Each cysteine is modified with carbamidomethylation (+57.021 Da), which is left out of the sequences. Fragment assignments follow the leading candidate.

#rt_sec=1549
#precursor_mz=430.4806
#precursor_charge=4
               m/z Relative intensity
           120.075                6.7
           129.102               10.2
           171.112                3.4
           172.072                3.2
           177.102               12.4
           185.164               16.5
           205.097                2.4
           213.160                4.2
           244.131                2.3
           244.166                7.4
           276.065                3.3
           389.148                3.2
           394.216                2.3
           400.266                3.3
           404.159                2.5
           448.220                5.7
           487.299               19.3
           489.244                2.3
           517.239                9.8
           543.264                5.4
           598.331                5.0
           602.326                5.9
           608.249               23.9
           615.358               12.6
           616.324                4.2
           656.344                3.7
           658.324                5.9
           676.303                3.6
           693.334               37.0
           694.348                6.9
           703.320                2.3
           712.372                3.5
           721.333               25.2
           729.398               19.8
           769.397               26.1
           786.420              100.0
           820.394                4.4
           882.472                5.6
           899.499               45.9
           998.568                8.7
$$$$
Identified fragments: {"244.166": "y2", "400.266": "y3", "487.299": "y4", "615.358": "y5", "729.398": "y6", "786.420": "y7", "899.499": "y8", "998.568": "y9", "205.097": "b2", "448.220": "b4", "608.249": "b5", "721.333": "b6", "820.394": "b7", "129.102": "y1-H2O", "598.331": "y5-NH3", "712.372": "y6-NH3", "769.397": "y7-NH3", "882.472": "y8-NH3", "703.320": "b6-H2O", "177.102": "a2", "693.334": "a6", "171.112": "internal IG", "172.072": "internal GN", "185.164": "internal LV-CO", "213.160": "internal LV", "276.065": "internal DC", "389.148": "internal DCL", "404.159": "internal KDC"}
Interpretation: GFKDCLVIGNQSRPK [99%]
Chemical formula: C74H123N23O22S | Theoretical neutral mass: 1717.8934 Da | Protein's organism: Sordaria macrospora | Neutral mass: 1717.893 Da

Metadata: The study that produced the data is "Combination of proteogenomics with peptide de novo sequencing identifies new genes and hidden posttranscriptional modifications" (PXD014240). Taxonomy: Sordaria macrospora. Experimental condition: strain: R19027 (wild type); genotype: wild type; genome: PRJNA391581; material: mycelium; time: 7 days; medium: BMM liquid medium; method: trypsin digestion, pH 8. The protein sample was treated with trypsin for digestion.